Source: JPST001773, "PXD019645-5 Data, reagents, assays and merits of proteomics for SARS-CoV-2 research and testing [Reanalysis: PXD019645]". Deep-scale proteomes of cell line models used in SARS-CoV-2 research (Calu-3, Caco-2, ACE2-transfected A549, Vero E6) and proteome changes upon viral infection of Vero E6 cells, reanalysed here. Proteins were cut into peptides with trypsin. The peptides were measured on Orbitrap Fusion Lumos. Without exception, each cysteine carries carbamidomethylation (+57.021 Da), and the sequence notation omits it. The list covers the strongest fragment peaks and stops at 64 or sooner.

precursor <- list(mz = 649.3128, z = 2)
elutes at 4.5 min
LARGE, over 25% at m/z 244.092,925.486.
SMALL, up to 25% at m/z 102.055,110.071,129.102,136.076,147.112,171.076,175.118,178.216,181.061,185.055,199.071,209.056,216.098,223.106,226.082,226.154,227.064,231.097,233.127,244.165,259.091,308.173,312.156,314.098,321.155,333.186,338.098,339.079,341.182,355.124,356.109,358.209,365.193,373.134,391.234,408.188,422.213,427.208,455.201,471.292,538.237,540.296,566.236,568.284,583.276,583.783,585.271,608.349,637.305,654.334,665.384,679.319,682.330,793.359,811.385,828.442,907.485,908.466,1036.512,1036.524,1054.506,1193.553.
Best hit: NEEPYGHLNPK (99%)
Formula: C57H84N16O19 | Theoretical neutral mass: 1296.6099 Da | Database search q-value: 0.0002 | Stretches of unproven order: N1-E2
Annotated peaks: y1 at 147.112; y2 at 244.165; y3 at 358.209; y4 at 471.292; y5 at 608.349; y6²⁺ at 333.186; y7 at 828.442; y8 at 925.486; b2 at 244.092; b3 at 373.134; y1-H2O at 129.102; y2-H2O at 226.154; y3-NH3 at 341.182; y8-NH3 at 908.466; y9-H2O at 1036.524; y10-H2O²⁺ at 583.276; y10-NH3²⁺ at 583.783; b2-H2O at 226.082; b2-NH3 at 227.064; b3-H2O at 355.124; b3-NH3 at 356.109; a2 at 216.098; internal-EE-CO at 231.097; internal-EE at 259.091; internal-GHL at 308.173; internal-HLN at 365.193; internal-GHLN at 422.213; internal-PYGH at 455.201; internal-PYGHL at 568.284; internal-PYGHLN at 682.330; imm E at 102.055; imm H at 110.071; imm Y at 136.076